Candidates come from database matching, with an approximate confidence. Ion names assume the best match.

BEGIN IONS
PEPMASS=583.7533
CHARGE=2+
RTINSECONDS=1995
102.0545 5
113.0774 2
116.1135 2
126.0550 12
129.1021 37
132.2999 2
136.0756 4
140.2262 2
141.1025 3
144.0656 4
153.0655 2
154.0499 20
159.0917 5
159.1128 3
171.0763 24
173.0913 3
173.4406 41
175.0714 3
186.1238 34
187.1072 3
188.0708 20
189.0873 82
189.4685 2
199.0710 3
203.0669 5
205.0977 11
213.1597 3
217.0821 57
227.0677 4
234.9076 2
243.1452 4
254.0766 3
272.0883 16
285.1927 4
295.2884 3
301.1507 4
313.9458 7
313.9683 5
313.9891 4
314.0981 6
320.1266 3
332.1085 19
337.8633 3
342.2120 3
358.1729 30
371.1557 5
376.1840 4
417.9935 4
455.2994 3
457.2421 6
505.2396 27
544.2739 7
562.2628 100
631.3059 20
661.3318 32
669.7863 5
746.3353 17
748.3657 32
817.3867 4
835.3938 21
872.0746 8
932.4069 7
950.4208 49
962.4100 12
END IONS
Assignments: 562.2628 y5, 189.0873 a2, 217.0821 b2, 950.4208 y9, 186.1238 int. GK, 748.3657 y7, 661.3318 y6, 358.1729 int. GKGD, 505.2396 y4, 835.3938 y8, 332.1085 b3, 962.4100 b10, 205.0977 y1, 932.4069 y9-H2O, 314.0981 b3-H2O, 159.0917 imm(W), 203.0669 int. DS, 102.0545 imm(E), 301.1507 int. KGD, 817.3867 y8-H2O, 285.1927 int. VGK, 243.1452 int. GKG, 175.0714 int. SS, 199.0710 b2-H2O, 187.1072 int. SV, 342.2120 int. VGKG, 159.1128 int. SV-CO, 320.1266 y2
ID: SEDSSVGKGDW, probability 0.99
Molecular formula: C48H71N13O21
Monoisotopic mass: 1165.4887 Da
Bonds covered: 8 of 10
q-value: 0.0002
Source protein: SAM and SH3 domain-containing protein 1 (SASH1, O94885)
Species: Homo sapiens
Precursor neutral mass: 1165.492 Da
Order not shown by the fragments: S1-E2, K8-G9

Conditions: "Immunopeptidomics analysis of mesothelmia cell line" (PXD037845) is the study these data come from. This sample is of Homo sapiens origin. Protease treatment was omitted before the peptides were measured. The mass spectrometer used for acquisition was Orbitrap Fusion.